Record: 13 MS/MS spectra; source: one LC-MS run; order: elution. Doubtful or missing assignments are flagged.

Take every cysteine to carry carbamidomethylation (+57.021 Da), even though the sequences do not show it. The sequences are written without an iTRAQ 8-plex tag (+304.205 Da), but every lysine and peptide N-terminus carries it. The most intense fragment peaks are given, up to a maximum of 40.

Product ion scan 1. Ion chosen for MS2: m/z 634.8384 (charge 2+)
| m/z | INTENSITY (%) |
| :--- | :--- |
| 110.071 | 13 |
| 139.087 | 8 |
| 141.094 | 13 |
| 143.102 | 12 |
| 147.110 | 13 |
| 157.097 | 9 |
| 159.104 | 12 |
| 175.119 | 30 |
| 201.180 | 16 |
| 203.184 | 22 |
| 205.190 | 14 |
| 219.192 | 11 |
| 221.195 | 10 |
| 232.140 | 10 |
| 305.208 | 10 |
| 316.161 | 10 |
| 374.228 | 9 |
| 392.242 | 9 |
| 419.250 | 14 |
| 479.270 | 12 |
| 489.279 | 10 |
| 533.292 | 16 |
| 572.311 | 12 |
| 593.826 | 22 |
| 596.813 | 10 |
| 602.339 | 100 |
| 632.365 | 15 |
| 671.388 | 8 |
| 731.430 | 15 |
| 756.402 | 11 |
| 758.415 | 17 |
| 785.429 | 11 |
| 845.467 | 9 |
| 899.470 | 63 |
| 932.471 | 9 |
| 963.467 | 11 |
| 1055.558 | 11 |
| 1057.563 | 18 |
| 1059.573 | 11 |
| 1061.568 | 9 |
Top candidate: unidentified
Measured neutral mass: 1267.662 Da

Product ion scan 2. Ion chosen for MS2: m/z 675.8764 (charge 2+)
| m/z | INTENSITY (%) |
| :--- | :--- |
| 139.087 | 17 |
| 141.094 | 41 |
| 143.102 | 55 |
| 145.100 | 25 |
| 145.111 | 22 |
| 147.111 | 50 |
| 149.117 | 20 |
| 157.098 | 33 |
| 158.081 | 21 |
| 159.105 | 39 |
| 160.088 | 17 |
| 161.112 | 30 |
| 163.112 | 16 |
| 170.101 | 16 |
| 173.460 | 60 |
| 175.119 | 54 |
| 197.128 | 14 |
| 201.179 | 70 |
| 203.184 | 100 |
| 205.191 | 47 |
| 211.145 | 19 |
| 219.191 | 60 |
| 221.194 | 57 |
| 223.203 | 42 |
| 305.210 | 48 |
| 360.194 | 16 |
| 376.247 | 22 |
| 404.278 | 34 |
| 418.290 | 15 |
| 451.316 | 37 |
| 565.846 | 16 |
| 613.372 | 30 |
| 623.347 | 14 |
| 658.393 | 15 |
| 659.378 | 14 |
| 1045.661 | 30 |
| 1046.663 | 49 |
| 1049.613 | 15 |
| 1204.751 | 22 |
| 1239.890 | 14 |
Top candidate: no confident match
Measured neutral mass: 1349.738 Da

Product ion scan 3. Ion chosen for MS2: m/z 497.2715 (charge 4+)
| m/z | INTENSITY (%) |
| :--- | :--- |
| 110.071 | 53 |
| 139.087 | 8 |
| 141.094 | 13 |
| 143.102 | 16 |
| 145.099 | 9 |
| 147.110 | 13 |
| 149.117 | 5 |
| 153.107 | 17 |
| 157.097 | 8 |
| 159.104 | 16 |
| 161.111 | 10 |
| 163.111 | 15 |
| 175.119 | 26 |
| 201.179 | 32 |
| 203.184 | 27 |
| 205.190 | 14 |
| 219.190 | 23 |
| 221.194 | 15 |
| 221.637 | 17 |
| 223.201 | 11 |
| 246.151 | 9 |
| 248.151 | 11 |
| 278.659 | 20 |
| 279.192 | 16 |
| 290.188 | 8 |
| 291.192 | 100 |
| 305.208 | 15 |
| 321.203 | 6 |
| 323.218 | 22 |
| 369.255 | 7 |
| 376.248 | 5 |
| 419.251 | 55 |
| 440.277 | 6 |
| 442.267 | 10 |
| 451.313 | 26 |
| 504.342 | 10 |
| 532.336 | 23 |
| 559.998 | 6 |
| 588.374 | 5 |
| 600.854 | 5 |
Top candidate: no confident match
Measured neutral mass: 1985.057 Da

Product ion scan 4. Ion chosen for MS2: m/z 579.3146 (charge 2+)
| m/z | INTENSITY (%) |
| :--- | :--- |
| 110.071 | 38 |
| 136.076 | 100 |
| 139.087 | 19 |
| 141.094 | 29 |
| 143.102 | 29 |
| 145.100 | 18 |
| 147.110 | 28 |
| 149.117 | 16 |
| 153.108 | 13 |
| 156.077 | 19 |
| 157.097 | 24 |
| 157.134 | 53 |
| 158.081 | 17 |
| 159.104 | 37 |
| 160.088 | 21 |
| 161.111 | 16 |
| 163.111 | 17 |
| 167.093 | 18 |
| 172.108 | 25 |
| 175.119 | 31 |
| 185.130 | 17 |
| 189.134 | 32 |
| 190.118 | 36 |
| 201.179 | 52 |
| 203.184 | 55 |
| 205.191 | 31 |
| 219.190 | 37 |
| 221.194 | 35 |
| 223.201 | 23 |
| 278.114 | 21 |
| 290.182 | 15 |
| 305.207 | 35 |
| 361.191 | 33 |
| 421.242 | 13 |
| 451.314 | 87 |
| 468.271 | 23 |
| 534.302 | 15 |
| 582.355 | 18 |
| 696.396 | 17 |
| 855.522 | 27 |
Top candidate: none found
Measured neutral mass: 1156.615 Da

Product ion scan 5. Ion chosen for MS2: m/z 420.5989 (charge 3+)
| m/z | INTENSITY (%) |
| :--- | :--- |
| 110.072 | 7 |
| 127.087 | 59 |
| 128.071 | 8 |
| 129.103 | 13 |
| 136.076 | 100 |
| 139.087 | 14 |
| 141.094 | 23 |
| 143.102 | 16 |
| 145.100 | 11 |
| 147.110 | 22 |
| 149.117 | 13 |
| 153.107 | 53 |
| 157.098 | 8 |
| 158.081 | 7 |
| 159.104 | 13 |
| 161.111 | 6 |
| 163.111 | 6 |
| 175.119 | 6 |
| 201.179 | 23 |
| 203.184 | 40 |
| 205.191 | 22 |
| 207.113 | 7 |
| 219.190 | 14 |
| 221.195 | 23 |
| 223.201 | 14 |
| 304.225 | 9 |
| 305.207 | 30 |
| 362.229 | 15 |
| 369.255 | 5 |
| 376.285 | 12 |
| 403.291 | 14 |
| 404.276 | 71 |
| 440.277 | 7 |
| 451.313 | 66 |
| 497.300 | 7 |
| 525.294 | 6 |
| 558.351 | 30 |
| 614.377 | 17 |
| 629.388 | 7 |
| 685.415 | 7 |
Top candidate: no reliable match
Measured neutral mass: 1258.775 Da

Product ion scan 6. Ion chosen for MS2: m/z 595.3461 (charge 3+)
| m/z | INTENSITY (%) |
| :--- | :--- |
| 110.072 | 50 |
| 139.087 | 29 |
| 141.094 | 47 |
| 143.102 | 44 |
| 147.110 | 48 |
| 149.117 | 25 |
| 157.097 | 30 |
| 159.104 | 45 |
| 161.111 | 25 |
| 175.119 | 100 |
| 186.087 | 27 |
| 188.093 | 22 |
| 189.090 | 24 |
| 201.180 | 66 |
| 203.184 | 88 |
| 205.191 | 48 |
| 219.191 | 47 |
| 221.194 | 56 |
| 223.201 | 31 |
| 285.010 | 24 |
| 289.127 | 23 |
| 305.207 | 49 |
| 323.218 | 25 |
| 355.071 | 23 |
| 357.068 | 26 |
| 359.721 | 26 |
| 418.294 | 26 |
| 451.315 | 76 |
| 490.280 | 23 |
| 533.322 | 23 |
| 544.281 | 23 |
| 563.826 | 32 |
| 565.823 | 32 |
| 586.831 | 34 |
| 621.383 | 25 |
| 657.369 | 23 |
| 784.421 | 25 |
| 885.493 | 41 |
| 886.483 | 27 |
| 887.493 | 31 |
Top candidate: no peptide assigned
Measured neutral mass: 1783.016 Da

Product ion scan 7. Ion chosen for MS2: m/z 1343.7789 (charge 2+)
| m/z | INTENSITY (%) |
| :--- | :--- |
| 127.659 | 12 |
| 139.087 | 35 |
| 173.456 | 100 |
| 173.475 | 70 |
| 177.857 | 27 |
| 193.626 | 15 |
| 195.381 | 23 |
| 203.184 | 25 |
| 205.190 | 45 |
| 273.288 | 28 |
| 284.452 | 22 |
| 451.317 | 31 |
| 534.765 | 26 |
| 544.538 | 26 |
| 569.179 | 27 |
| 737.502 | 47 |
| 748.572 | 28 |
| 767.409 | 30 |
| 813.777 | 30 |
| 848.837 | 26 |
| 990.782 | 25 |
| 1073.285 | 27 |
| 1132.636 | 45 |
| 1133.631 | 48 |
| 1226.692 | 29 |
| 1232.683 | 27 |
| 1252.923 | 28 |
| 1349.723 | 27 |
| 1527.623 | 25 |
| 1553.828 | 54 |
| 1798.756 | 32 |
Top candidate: not identified
Measured neutral mass: 2685.543 Da

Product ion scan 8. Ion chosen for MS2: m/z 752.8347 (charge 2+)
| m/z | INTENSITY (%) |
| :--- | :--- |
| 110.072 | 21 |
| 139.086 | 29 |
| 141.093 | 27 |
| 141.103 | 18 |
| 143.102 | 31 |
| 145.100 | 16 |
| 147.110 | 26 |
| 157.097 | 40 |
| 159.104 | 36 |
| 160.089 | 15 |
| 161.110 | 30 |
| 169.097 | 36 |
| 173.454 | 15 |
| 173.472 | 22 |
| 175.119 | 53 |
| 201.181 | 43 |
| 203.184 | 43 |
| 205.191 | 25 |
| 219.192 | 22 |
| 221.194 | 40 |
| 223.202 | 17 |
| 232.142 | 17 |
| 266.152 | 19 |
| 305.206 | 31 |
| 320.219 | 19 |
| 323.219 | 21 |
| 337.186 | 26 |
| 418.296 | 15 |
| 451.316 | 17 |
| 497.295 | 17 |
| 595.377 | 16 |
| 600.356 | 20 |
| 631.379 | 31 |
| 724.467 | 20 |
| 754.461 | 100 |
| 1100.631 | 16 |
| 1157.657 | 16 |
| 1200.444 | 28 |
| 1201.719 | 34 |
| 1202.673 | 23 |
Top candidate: no confident match
Measured neutral mass: 1503.655 Da

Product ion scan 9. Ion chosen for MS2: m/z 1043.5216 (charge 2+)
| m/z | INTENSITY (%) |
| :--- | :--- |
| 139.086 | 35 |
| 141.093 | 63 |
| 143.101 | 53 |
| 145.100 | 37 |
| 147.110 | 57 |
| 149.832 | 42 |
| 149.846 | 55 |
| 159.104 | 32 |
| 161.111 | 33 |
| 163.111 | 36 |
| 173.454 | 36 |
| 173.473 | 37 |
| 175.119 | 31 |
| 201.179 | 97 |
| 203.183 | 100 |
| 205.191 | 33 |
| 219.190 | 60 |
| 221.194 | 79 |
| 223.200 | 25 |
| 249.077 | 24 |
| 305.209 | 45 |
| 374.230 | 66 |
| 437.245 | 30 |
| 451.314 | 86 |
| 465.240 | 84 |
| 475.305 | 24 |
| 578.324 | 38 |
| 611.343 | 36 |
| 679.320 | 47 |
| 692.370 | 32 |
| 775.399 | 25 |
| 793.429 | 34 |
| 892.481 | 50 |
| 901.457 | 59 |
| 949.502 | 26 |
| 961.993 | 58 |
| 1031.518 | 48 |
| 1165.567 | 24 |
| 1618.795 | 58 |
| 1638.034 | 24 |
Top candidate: not identified
Measured neutral mass: 2085.029 Da

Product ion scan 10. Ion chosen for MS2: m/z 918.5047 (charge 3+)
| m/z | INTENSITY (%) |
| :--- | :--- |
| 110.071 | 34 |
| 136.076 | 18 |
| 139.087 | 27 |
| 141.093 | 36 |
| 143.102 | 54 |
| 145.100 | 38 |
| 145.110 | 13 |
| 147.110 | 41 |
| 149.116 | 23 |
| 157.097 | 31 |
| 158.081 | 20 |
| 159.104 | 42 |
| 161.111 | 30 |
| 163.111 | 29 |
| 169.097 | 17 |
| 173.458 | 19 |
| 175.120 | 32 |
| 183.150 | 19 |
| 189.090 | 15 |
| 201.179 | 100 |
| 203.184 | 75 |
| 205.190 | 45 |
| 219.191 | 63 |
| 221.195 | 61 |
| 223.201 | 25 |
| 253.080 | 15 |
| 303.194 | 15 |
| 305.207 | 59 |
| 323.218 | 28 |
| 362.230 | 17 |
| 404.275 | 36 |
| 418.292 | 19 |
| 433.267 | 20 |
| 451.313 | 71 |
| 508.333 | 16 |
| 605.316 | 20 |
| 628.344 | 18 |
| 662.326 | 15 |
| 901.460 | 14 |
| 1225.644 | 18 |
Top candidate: unknown
Measured neutral mass: 2752.492 Da

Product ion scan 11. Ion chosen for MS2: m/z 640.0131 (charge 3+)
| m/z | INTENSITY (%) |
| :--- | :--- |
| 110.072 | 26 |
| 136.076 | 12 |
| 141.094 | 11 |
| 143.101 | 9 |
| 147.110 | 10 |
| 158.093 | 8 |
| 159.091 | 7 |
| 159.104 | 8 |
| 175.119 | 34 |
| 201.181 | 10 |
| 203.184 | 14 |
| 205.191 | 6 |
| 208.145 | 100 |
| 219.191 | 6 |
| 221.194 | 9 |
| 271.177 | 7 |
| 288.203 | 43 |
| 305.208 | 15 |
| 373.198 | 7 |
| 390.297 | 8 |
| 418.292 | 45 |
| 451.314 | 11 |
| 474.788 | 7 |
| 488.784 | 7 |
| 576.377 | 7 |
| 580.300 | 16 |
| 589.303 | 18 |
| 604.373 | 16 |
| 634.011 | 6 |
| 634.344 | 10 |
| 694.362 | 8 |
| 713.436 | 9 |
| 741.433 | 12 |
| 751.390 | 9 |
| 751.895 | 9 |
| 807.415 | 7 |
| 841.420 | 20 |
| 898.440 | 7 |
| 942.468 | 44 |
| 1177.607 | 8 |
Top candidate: no confident match
Measured neutral mass: 1917.017 Da

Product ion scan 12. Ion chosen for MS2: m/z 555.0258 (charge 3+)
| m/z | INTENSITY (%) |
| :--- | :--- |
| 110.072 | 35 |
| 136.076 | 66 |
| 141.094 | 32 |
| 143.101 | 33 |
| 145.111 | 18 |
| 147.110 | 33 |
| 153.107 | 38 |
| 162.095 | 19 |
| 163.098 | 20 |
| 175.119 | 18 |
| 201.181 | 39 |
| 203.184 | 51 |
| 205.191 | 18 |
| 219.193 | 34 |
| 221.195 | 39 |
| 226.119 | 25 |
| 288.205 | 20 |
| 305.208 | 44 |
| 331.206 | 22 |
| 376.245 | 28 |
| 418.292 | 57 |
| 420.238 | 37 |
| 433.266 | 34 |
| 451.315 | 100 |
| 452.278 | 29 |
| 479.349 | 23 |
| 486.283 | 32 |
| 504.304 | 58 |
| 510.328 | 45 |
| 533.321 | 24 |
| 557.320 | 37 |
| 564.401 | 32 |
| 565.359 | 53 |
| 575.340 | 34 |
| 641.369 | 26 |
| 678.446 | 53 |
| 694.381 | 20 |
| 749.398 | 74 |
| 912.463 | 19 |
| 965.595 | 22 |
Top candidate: FLLPVPQLK
How sure: tentative, 60%
Other candidates: other (tentative, 40%)
Measured neutral mass: 1662.056 Da
Explained peaks: 451.315 y1 | 452.278 b1 | 564.401 y2 | 565.359 b2 | 678.446 b3

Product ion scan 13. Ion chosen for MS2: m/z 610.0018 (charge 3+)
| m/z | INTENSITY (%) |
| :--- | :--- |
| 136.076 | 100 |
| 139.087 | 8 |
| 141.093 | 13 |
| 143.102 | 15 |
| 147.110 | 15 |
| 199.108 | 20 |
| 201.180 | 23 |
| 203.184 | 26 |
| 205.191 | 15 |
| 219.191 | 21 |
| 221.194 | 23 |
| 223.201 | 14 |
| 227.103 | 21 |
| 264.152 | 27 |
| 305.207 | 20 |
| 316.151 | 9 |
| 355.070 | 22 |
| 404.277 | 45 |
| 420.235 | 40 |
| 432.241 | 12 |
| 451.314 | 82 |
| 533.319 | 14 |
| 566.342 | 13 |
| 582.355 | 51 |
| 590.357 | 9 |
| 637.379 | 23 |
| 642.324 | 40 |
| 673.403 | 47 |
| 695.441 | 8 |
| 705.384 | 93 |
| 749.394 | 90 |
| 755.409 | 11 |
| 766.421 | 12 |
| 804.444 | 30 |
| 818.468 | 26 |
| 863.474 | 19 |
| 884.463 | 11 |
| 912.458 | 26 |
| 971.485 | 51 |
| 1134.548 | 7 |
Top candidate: VWDLFPEADK
How sure: confident, 99%
Other candidates: none found
Formula: C72[13C]14H130N18[15N]2O23
Calculated mass: 1827.0028 Da
Intensity explained: 37%
Protein match: Eukaryotic translation initiation factor 3 subunit C (EIF3C, A0A0B8RZL4)
Measured neutral mass: 1826.984 Da
Explained peaks: 404.277 b1 | 432.241 y5^2+ | 451.314 y1 | 566.342 y2 | 590.357 b2 | 637.379 y3 | 705.384 b3 | 749.394 y4-NH3 | 766.421 y4 | 818.468 b4 | 863.474 y5

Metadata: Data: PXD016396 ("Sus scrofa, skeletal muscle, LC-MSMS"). The origin of the sample is Sus scrofa domesticus. The sample: run type: fraction series; strain: Duroc x Landrace x Large White crossbred; material: longissimus dorsi skeletal muscle; multiplexed diets: control (1.31% lysine), lysine deficiency (0.83% lysine), lysine rescue, pooled reference; fraction: 14. Peptides were produced with trypsin as the protease. Measured on Orbitrap Fusion (HCD).